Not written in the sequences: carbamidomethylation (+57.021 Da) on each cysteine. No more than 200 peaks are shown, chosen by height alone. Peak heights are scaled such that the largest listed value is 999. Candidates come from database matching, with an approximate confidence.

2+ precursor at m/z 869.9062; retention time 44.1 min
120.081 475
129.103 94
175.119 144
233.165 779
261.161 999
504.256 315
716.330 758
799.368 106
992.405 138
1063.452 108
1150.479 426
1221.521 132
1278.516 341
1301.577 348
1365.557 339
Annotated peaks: y1 = 175.119 | y4 = 504.256 | y6 = 716.330 | y8 = 992.405 | y9 = 1063.452 | y10 = 1150.479 | y11 = 1221.521 | y12 = 1278.516 | y13 = 1365.557 | b2 = 261.161 | y7-64 = 799.368 | y13-64 = 1301.577 | a2 = 233.165 | imm. F = 120.081
Best hit: LFLSGASAEM(ox)PDSQNR
P(correct): 99%
Mods: oxidation on M10 | Elemental formula: C72H115N21O27S | Calculated mass: 1737.7992 Da | Explained intensity: 98% | Bonds covered: 10 of 15 | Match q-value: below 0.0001 | Stretches of unproven order: L1-F2, E9-M10, P11-D12, S13-N15

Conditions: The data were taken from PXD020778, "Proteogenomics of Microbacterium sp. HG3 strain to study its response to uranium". Taxon: Microbacterium sp. Experimental condition: strain: HG3. Digestion: trypsin. Data were collected on Q Exactive HF.